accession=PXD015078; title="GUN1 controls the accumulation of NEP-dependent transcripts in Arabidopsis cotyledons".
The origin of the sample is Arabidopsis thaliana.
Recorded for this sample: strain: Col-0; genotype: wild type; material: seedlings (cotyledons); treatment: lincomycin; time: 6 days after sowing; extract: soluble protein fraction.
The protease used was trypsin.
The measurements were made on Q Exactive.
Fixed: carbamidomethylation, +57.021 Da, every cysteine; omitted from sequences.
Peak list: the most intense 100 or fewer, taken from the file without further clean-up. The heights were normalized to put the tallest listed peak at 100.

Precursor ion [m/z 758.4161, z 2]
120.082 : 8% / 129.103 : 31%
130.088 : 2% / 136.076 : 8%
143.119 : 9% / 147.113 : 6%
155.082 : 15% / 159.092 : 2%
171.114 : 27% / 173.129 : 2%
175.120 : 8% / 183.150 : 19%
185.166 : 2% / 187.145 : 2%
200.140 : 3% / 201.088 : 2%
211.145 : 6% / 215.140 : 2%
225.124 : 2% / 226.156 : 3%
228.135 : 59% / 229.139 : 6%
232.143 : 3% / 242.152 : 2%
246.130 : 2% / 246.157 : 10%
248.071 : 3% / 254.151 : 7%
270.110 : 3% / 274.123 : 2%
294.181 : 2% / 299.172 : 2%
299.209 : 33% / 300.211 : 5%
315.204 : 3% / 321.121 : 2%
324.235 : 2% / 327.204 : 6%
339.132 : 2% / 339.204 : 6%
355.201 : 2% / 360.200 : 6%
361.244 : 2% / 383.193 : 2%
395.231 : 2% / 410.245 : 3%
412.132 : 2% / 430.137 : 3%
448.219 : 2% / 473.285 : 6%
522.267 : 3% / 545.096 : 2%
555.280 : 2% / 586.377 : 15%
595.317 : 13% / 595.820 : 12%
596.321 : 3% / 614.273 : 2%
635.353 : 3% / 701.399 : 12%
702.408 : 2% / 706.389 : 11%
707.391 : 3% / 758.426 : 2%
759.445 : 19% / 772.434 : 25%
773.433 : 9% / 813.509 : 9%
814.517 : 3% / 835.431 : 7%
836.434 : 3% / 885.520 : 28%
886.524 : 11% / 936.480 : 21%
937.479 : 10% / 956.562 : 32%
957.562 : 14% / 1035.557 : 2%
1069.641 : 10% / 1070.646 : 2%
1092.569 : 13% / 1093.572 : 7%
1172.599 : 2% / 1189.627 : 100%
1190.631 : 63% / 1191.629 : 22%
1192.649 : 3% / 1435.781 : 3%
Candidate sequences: {"VAGVPGVTEALFEAR": "99%"}
Modifications: none | Calculated mass: 1514.8093 Da | Mass error: +5.5 ppm
Ions assigned: 1189.63 is y11, 1190.63 is y11 13C, 228.14 is b3, 299.21 is a4, 171.11 is b2, 1191.63 is y11 13C2, 936.48 is y8, 155.08 is internal PG, 595.32 is y11++, 1092.57 is y10, 595.82 is y11++ 13C, 706.39 is y6, 937.48 is y8 13C, 246.16 is y2, 143.12 is a2, 175.12 is y1, 120.08 is Imm-F, 835.43 is y7, 254.15 is internal GVP, 1093.57 is y10 13C, 327.20 is b4, 229.14 is b3 13C, 300.21 is a4 13C, 635.35 is y5, 200.14 is a3, 522.27 is y4, 707.39 is y6 13C, 836.43 is y7 13C, 596.32 is y11++ 13C2, 355.20 is internal PGVT, 1035.56 is y9, 555.28 is internal PGVTEA, 1172.60 is y11-NH3, 201.09 is internal EA